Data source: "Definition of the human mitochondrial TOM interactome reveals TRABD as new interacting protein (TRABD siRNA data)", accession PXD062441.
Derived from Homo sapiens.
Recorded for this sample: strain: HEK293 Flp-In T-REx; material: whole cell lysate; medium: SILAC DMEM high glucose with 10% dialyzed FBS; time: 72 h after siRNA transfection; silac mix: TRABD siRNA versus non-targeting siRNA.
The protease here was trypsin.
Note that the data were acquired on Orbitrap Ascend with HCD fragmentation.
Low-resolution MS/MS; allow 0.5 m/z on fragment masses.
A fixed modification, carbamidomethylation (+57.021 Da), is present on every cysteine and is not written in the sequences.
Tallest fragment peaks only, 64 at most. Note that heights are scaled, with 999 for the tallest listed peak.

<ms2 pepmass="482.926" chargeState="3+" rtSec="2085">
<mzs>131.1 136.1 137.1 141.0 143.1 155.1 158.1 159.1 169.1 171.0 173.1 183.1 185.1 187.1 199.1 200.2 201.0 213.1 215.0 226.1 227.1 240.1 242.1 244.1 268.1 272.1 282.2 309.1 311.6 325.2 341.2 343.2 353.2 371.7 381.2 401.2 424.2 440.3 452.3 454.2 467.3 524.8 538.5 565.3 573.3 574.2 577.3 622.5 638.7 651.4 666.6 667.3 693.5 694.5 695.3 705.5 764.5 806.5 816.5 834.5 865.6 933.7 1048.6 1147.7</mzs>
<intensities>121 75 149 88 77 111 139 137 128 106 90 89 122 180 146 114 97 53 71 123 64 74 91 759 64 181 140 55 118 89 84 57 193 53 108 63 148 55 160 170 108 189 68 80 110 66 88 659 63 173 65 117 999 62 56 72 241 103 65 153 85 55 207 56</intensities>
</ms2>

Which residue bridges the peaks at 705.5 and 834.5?
The difference is 129.0, which corresponds to glutamate (E), residue mass 129.0.

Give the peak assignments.
  137.1 y1-18
  143.1 a2
  155.1 y1
  171.0 b2
  226.1 y2
  272.1 a3
  282.2 b3-18
  353.2 y6^2
  371.7 b7^2
  381.2 b4-18
  440.3 y4
  467.3 y8^2
  524.8 y9^2
  577.3 y5
  667.3 y12^2
  705.5 y6
  816.5 y7-18
  834.5 y7
  933.7 y8
  1048.6 y9
  1147.7 y10

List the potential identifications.
IGEVDVEQHTLAK(+8), probability 0.99

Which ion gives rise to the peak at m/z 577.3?
The signal at m/z 577.3 is annotated y5: the last 5 residues (HTLAK), charge 1+.

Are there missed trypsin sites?
It has none.